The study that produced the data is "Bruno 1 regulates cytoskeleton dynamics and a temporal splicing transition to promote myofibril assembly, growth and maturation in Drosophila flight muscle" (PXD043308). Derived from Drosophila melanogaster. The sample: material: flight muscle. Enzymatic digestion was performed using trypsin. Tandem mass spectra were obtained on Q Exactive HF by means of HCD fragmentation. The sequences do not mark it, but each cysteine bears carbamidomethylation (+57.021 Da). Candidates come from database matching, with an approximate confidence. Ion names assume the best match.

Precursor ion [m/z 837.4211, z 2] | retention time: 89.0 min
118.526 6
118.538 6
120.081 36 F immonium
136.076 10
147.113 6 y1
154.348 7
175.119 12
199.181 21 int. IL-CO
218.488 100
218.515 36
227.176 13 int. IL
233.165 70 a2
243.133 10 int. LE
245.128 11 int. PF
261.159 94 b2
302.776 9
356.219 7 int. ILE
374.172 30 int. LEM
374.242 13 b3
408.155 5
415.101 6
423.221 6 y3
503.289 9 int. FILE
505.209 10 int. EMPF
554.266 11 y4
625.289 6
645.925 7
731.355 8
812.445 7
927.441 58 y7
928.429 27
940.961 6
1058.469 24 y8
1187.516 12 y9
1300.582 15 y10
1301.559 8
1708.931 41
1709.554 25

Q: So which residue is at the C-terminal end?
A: Lysine (K).

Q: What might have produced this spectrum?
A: LFILEMPFEMFEK
Assignment confidence: very strong

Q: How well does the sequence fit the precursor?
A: The expected m/z is 837.4195, making the error +1.9 ppm.

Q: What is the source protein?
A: Transcription termination factor, mitochondrial (mTTF, Q9V3F3), residues 210 to 222.